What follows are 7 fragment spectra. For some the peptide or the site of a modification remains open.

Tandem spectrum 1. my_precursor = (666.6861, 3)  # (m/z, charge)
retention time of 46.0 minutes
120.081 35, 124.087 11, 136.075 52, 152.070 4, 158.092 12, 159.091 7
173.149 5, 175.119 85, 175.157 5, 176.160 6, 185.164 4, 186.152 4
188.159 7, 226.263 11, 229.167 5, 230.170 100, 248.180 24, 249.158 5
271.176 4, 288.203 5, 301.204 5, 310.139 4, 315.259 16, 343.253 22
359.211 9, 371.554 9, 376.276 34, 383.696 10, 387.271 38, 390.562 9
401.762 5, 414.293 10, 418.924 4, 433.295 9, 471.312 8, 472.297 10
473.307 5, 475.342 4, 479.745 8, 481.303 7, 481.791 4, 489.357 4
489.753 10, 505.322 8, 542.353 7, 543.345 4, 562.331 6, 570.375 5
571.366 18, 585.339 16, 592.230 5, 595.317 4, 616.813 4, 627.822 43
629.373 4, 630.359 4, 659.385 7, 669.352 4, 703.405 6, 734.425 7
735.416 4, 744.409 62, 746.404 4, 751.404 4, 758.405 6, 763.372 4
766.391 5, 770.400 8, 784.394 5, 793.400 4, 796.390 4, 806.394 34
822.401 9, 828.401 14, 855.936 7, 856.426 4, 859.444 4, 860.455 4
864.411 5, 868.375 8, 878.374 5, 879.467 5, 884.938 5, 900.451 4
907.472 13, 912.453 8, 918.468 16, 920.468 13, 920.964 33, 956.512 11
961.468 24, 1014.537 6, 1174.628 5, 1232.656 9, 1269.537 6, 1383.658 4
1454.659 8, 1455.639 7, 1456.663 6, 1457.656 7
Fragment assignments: y1+ (175.119) | y2+ (288.203) | y3+ (387.271) | y5+ (630.359) | y6+ (758.405) | y8+ (956.512) | y10+ (1232.656) | y14++ (828.401) | b1+ (343.253) | b2+ (414.293) | b3+ (542.353) | b4+ (629.373) | b5+ (766.391) | y1-NH3+ (158.092) | y2-NH3+ (271.176) | a1+ (315.259) | imm Y (136.075) | tag ion (230.170)
Suggested sequence: [+229.1629]-IAQSDYIPTQQDVLR with a sodium ion in place of a proton (+21.982 Da) (unlocalised) (90%)

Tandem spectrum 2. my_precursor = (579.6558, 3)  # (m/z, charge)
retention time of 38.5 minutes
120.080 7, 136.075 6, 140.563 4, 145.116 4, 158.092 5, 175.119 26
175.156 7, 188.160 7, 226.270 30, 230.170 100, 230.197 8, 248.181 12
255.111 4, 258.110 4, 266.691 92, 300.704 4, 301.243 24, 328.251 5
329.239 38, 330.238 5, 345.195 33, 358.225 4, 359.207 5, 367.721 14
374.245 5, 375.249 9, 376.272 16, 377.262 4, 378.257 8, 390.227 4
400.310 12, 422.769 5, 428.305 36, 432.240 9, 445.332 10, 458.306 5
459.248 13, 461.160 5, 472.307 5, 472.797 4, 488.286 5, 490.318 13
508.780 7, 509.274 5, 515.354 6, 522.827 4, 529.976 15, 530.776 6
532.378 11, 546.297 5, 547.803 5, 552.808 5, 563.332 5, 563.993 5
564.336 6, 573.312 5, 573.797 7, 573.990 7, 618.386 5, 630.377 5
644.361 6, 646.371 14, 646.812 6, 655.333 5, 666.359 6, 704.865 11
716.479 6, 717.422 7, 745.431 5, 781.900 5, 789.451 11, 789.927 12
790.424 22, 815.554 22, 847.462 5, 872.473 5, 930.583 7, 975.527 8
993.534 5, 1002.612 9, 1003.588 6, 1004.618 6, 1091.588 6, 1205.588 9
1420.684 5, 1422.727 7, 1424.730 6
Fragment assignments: y1+ (175.119) | y2+ (532.378) | y2++ (266.691) | y4++ (367.721) | y5++ (432.240) | y7+ (1091.588) | y7++ (546.297) | y8++ (655.333) | y9++ (704.865) | b1+ (329.239) | b2+ (428.305) | b3+ (646.371) | b8+ (1205.588) | y1-NH3+ (158.092) | y2-NH3+ (515.354) | y3-NH3+ (630.377) | y4-NH3++ (359.207) | y8-NH3++ (646.812) | a1+ (301.243) | a2+ (400.310) | a3+ (618.386) | tag ion (230.170)
Suggested sequence: [+229.1629]-VVW[+31.9898]VEESDK[+229.1629]R (90%)

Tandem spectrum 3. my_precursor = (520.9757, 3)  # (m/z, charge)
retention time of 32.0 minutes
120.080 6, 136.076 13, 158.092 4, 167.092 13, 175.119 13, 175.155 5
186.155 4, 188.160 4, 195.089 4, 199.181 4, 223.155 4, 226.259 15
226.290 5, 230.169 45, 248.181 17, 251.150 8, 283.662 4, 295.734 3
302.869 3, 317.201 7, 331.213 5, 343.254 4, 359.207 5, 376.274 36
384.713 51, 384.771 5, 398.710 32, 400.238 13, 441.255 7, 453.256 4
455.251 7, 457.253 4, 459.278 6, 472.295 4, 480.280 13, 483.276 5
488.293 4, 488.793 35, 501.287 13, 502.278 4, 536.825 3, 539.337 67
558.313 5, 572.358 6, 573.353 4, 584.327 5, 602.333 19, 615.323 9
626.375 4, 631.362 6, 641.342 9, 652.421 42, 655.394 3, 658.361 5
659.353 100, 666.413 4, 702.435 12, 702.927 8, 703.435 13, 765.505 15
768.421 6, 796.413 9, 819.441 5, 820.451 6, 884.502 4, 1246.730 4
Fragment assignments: y1+ (376.274) | y2+ (539.337) | y3+ (652.421) | y4+ (765.505) | b1+ (317.201) | b2+ (400.238) | b3+ (501.287) | b4+ (602.333) | b5+ (659.353) | b6+ (796.413) | b6++ (398.710) | b7++ (455.251) | b3-H2O+ (483.276) | b4-H2O+ (584.327) | b5-H2O+ (641.342) | a5+ (631.362) | a6+ (768.421) | GH-CO internal (167.092) | GH internal (195.089) | HL-CO internal (223.155) | HL internal (251.150) | imm Y (136.076) | tag ion (230.169)
Suggested sequence: [+229.1629]-ST[-18.0106]TTGHLIYK[+229.1629] (55%) / [+229.1629]-STT[-18.0106]TGHLIYK[+229.1629] (30%) / anything else (15%)

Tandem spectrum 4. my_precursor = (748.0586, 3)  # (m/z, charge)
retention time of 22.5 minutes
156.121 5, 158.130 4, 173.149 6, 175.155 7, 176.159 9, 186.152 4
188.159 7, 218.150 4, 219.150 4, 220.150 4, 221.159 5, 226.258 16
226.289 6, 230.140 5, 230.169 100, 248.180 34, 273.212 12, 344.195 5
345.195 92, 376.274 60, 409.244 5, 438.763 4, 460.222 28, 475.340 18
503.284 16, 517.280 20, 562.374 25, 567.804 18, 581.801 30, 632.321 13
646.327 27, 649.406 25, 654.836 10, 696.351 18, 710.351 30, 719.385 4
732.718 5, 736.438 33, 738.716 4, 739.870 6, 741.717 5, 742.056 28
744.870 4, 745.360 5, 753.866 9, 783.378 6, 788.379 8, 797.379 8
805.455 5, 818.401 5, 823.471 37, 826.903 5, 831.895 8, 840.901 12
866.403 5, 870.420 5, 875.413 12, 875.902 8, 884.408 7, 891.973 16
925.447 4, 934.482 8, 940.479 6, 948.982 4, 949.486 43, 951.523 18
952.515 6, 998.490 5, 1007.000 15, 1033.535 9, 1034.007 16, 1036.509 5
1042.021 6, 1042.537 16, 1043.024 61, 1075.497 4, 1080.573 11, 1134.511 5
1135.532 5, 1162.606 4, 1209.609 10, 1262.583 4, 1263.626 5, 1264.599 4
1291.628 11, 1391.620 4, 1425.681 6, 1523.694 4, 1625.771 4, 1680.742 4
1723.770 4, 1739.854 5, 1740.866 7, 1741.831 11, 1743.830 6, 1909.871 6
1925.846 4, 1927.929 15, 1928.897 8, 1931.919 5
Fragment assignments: y1+ (376.274) | y2+ (475.340) | y3+ (562.374) | y4+ (649.406) | y5+ (736.438) | y6+ (823.471) | y7+ (951.523) | y8+ (1080.573) | y9+ (1209.609) | y11+ (1425.681) | y12++ (891.973) | y13++ (949.486) | b1+ (345.195) | b2+ (460.222) | b3++ (409.244) | b5++ (517.280) | b6+ (1162.606) | b6++ (581.801) | b7+ (1291.628) | b7++ (646.327) | b8++ (710.351) | b9++ (753.866) | b10++ (797.379) | b11++ (840.901) | b12++ (884.408) | y6-H2O+ (805.455) | y13-H2O++ (940.479) | b9-H2O++ (744.870) | b9-NH3++ (745.360) | b10-H2O++ (788.379) | b11-H2O++ (831.895) | b12-H2O++ (875.413) | b12-NH3++ (875.902) | p-H2O+++ (742.056) | tag ion (230.169)
Suggested sequence: [+229.1629]-N[+0.9840]DK[+229.1629]SEEEQSSSSVK[+229.1629] (99%)

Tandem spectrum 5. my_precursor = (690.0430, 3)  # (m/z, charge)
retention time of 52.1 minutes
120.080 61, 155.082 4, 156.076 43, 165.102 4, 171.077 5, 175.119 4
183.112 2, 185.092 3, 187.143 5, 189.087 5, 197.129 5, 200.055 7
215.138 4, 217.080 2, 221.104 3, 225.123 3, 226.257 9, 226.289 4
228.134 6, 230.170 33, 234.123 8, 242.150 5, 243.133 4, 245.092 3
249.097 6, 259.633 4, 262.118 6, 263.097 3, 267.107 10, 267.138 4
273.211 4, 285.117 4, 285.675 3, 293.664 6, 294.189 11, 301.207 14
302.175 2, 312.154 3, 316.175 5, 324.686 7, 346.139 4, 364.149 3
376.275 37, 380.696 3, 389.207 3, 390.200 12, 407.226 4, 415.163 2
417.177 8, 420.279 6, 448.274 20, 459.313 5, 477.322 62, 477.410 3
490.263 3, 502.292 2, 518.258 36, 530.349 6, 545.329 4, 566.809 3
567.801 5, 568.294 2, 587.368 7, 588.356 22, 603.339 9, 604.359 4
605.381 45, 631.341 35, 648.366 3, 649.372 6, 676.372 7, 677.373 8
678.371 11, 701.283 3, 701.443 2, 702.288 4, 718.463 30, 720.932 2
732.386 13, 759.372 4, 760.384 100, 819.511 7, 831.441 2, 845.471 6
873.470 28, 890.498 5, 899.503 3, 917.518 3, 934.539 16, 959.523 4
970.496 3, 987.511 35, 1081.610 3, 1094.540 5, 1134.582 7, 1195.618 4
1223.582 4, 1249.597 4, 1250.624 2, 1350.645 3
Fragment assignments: y1+ (376.275) | y2+ (477.322) | y3+ (605.381) | y4+ (718.463) | y5+ (819.511) | y6+ (934.539) | y7+ (1081.610) | b1+ (390.200) | b2+ (518.258) | b3+ (631.341) | b4+ (760.384) | b5+ (873.470) | b6+ (987.511) | b7+ (1134.582) | b8+ (1249.597) | b9+ (1350.645) | y2-H2O+ (459.313) | y3-H2O+ (587.368) | y3-NH3+ (588.356) | y3-H2O++ (294.189) | y4-NH3+ (701.443) | y6-NH3+ (917.518) | y12-NH3++ (831.441) | a2+ (490.263) | a4+ (732.386) | a5+ (845.471) | TL-CO internal (187.143) | N[+0.9840]T-CO internal (189.087) | TL-H2O internal (197.129) | TL internal (215.138) | N[+0.9840]T internal (217.080) | LE-H2O internal (225.123) | IN internal (228.134) | NF-CO internal (234.123) | QL internal (242.150) | LE internal (243.133) | NF internal (262.118) | FN[+0.9840]T-H2O internal (346.139) | FN[+0.9840]T internal (364.149) | imm F (120.080) | tag ion (230.170)
Suggested sequence: [+229.1629]-C[+57.0215]QLEINFN[+0.9840]TLQTK[+229.1629] (99%)

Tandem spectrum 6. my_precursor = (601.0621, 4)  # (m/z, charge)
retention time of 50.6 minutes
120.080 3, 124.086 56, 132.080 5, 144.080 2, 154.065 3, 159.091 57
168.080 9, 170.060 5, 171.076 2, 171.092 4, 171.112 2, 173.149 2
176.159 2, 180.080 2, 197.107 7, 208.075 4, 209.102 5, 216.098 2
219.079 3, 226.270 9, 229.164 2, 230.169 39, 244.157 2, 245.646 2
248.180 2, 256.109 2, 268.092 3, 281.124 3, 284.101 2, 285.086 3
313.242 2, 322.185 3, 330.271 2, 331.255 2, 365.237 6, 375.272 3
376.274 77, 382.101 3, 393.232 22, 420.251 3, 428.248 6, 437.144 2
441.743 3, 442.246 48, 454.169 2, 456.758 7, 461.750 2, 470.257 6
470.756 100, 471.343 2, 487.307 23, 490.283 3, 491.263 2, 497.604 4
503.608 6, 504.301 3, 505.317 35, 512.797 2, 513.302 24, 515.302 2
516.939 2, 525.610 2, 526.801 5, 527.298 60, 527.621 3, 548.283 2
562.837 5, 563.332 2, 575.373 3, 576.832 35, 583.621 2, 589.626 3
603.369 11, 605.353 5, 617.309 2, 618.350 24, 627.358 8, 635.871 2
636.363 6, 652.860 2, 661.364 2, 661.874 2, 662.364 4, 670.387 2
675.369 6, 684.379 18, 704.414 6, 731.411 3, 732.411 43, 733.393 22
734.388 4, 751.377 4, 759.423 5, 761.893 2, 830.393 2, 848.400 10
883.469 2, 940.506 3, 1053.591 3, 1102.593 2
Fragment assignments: no ion series assigned
Suggested sequence: unidentified

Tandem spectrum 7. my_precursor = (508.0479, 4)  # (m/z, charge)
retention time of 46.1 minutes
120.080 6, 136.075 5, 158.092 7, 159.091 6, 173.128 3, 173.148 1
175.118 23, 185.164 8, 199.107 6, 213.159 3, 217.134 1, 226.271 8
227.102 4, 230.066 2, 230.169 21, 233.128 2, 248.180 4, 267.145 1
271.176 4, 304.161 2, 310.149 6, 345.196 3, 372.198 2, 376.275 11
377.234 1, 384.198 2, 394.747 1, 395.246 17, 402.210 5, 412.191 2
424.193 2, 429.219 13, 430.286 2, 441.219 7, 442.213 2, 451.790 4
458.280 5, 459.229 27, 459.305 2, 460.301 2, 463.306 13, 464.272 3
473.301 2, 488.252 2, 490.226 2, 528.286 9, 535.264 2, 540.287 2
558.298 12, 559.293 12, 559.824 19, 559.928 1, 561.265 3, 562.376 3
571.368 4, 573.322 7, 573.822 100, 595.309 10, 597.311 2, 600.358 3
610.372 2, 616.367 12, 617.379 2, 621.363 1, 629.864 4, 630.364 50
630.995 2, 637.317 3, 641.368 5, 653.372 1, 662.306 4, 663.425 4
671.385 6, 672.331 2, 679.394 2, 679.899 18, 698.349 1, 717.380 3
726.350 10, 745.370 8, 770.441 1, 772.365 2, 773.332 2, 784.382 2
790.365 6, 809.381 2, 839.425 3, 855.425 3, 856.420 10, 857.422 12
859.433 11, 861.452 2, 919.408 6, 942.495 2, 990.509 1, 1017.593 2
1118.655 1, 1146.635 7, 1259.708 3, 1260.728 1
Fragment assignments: y1+ (175.118) | y4+ (402.210) | y5+ (459.229) | y6+ (558.298) | y7+ (671.385) | b3++ (395.246) | b4++ (451.790) | b5+ (1017.593) | b6+ (1146.635) | b6++ (573.822) | b7++ (630.364) | b8++ (679.899) | y1-NH3+ (158.092) | y4-H2O+ (384.198) | y5-H2O+ (441.219) | y6-H2O+ (540.287) | y7-H2O+ (653.372) | b7-H2O++ (621.363) | IV-CO internal (185.164) | IV internal (213.159) | tag ion (230.169)
Suggested sequence: [+229.1629]-K[+229.1629]SDIDEIVLVGGST[-18.0106]R (50%) / [+229.1629]-K[+229.1629]SDIDEIVLVGGS[-18.0106]TR (40%)

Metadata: Derived from Homo sapiens. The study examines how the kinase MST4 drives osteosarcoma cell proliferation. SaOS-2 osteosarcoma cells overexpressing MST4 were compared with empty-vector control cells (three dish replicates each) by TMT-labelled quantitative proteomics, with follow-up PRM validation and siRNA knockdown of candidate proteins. Experimental condition: strain: SaOS-2; material: osteosarcoma cells; tmt mix: MST4 overexpression and empty vector control, three replicates each. The proteins were cleaved with trypsin. Fragmentation by HCD; spectra measured on Orbitrap Fusion.